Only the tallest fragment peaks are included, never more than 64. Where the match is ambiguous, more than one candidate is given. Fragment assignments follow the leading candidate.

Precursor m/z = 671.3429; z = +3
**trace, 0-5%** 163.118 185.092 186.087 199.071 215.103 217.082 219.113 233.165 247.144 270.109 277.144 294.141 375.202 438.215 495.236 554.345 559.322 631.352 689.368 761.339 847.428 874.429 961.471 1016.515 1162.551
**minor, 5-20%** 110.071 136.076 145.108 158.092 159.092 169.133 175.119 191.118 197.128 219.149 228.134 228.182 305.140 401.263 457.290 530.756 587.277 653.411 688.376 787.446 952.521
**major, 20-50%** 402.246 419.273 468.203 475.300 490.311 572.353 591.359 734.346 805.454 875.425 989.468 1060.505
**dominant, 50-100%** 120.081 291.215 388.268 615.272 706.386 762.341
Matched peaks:
* 291.215 = y1
* 419.273 = y2
* 490.311 = y3
* 591.359 = y4
* 706.386 = y5
* 805.454 = y6
* 952.521 = y7
* 305.140 = b1
* 468.203 = b2
* 615.272 = b3
* 762.341 = b4
* 875.425 = b5
* 989.468 = b6
* 1060.505 = b7
* 401.263 = y2-H2O
* 402.246 = y2-NH3
* 688.376 = y5-H2O
* 787.446 = y6-H2O
* 277.144 = a1
* 587.277 = a3
* 734.346 = a4
* 847.428 = a5
* 961.471 = a6
* 158.092 = int. NA-CO
* 186.087 = int. NA
* 191.118 = int. AF-CO
* 199.071 = int. DT-H2O
* 215.103 = int. VD
* 217.082 = int. DT
* 219.113 = int. AF
* 219.149 = int. FV-CO
* 228.134 = int. LN
* 247.144 = int. FV
* 375.202 = int. FLN
* 120.081 = F immonium
* 136.076 = Y immonium
* 145.108 = whole tag
Possible identities:
  (+144.10)-C(+57.02)YFFLNAFVDTAQK(+144.10) 99%
Calculated monoisotopic mass: 2011.0117 Da; Error: -2.4 ppm; Matched intensity: 76%; Bond coverage: 13 of 13; Protein match: Bleomycin hydrolase (Blmh, Q8R016)

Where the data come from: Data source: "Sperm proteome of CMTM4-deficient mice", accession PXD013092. In terms of species, the sample is from Mus musculus. Experimental condition: material: sperm; itraq mix: Cmtm4 knockout and wild type. The peptides come from proteins digested with trypsin. Instrument | Q Exactive.